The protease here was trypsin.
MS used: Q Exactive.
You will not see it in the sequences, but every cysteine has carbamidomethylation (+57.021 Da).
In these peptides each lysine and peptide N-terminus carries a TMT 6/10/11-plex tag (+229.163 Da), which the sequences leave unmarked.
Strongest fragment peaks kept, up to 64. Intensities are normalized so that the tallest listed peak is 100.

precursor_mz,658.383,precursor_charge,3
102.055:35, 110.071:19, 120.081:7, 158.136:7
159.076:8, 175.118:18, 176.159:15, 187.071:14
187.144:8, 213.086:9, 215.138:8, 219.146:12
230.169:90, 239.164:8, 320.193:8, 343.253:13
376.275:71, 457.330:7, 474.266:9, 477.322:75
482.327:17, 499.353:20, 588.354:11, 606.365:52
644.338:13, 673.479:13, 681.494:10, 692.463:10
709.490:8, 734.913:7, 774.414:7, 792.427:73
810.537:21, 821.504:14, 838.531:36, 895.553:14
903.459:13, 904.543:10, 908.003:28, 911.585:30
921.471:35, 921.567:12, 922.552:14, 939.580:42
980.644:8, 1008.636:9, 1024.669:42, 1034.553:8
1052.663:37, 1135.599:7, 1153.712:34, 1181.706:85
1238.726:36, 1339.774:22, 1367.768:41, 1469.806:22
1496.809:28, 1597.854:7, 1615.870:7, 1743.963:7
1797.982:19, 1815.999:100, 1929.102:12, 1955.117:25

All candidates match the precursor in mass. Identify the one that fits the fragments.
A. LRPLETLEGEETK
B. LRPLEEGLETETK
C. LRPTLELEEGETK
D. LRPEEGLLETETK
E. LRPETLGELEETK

Best fit: A
b and y ions with a match: 19 for A, 12 for B, 16 for C, 9 for D and 12 for E.

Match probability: 99%
Annotation:
immonium E 102.055
int(EG-CO) 159.076
int(EG) 187.071
int(TL-CO) 187.144
int(TL) 215.138
cleaved tag 230.169
y2++ 239.164
b1+ 343.253
y1+ 376.275
y2+ 477.322
b2-NH3+ 482.327
b2+ 499.353
y3-H2O+ 588.354
y3+ 606.365
a4+ 681.494
b4-NH3+ 692.463
b4+ 709.490
y5-H2O+ 774.414
y5+ 792.427
a5+ 810.537
b5-NH3+ 821.504
b5+ 838.531
y6-H2O+ 903.459
a6+ 911.585
y6+ 921.471
b6-H2O+ 921.567
b6-NH3+ 922.552
b6+ 939.580
a7+ 1024.669
y7+ 1034.553
b7+ 1052.663
y8+ 1135.599
a8+ 1153.712
b8+ 1181.706
b9+ 1238.726
a10+ 1339.774
b10+ 1367.768
b11+ 1496.809
b12+ 1597.854